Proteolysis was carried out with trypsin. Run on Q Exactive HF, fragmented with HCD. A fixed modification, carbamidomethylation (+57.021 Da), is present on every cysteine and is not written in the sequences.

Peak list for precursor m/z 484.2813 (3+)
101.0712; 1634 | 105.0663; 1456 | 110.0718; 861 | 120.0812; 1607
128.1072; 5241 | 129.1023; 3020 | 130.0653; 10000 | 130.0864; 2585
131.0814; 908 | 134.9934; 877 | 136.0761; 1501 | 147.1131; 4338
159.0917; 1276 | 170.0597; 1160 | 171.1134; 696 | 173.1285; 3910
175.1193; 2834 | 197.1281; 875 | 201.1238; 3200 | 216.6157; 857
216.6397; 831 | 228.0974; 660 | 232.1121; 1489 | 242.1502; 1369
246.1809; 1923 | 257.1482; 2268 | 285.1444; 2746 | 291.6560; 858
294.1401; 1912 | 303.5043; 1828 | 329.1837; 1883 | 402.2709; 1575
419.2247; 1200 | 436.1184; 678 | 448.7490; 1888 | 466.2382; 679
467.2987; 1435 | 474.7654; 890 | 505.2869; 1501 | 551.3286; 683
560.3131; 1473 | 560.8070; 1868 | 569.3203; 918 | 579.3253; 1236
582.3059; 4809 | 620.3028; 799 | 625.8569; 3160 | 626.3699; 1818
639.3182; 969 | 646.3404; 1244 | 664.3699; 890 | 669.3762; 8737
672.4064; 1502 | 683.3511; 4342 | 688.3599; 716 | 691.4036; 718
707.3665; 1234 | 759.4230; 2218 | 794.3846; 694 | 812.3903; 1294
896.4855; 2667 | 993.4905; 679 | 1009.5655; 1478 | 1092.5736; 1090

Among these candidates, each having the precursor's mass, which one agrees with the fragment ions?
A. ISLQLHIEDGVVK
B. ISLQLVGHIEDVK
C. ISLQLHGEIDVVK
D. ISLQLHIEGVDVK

ISLQLHIEDGVVK (A). b and y ions matched: 14 for A, 10 for B, 12 for C and 12 for D.

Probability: 0.99
Assignments:
imm(Q)	101.0712
imm(H)	110.0718
y1-H2O	129.1023
y1-NH3	130.0864
y1	147.1131
y3 2+	173.1285
b2	201.1238
y2	246.1809
int SLQ	329.1837
y4	402.2709
y8 2+	448.7490
y9 2+	505.2869
y10-H2O 2+	560.3131
y10-NH3 2+	560.8070
y10 2+	569.3203
y11 2+	625.8569
y6	646.3404
y12 2+	669.3762
y7	759.4230
y8	896.4855
y9	1009.5655